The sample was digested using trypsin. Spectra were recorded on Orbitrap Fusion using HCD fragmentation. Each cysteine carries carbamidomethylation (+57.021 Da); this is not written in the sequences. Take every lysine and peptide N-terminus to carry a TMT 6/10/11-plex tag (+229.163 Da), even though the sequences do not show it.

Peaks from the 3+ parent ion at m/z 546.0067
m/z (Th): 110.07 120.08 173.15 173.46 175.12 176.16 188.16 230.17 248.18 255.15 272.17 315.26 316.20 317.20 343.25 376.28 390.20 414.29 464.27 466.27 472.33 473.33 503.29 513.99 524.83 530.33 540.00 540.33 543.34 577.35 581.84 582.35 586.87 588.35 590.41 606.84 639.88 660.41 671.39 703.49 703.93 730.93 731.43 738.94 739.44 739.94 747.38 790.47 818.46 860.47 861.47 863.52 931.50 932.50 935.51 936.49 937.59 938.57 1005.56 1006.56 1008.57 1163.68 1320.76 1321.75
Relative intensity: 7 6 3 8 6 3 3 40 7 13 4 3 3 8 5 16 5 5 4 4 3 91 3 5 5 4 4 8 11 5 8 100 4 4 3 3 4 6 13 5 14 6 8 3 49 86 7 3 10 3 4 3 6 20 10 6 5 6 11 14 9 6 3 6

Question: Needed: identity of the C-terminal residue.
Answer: K = lysine.

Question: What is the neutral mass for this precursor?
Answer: The expression (m/z − 1.00728) × 3 evaluates to 1634.998 Da.

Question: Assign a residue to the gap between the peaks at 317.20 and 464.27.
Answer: A difference of 147.07 is observed; it matches phenylalanine (F), residue mass 147.07.

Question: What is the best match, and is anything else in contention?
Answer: SFLNKDPK [99%]

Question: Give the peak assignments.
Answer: 120.08 [immonium F], 230.17 [whole tag], 317.20 [b1], 376.28 [y1], 464.27 [b2], 473.33 [y2], 524.83 [b5^2+], 530.33 [y5^2+], 540.00 [p-H2O^3+], 540.33 [p-NH3^3+], 577.35 [b3], 582.35 [b6^2+], 586.87 [y6^2+], 588.35 [y3], 660.41 [y7^2+], 1163.68 [b6]

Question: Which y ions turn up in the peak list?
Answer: y1, y2, y3, y5, y6 and y7.

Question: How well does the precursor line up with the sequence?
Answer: Calculation gives m/z 546.0061, hence an error of +1.1 ppm.

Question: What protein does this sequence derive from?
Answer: Protein kinase C iota type (PRKCI, P41743), residues 495 to 502.